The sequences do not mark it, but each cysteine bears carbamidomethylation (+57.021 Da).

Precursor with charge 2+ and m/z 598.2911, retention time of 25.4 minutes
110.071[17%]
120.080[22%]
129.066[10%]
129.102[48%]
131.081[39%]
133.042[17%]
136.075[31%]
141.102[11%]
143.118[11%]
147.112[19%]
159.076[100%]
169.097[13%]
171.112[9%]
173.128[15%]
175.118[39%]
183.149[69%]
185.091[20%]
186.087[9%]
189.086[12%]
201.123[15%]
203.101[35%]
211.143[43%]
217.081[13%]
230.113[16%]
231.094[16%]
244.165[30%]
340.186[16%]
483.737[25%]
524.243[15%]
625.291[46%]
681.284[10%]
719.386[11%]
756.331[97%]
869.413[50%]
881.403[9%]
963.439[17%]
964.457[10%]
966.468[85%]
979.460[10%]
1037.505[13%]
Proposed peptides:
* SAAPLMTYGER, 0.99
Modified residues: none; Elemental formula: C51H82N14O17S; Monoisotopic mass: 1194.5703 Da; Share of listed intensity explained: 63%; Cleavages seen: 7 of 10; Measured neutral mass: 1194.568 Da; Order not fixed by the main ion series: S1-A2, Y8-E10
Peak assignments: 131.081 a2; 136.075 imm. Y; 141.102 int AP-CO; 159.076 b2; 169.097 int AP; 175.118 y1; 183.149 int PL-CO; 211.143 int PL; 230.113 b3; 483.737 y8^2; 524.243 y4; 625.291 y5; 756.331 y6; 869.413 y7; 966.468 y8; 1037.505 y9

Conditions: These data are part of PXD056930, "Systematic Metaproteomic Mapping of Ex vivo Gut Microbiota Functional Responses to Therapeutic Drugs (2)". The study tests how 312 therapeutic compounds affect the metaproteomes of six ex vivo cultured human gut microbiota, looking at functional redundancy and antimicrobial resistance proteins. This deposit holds two label-free runs from the drug-screen plates. Recorded for this sample: organism: human gut metagenome; material: feces (ex vivo cultured gut microbiota). Protein digestion was performed with trypsin. Acquisition: HCD on Orbitrap Exploris 480.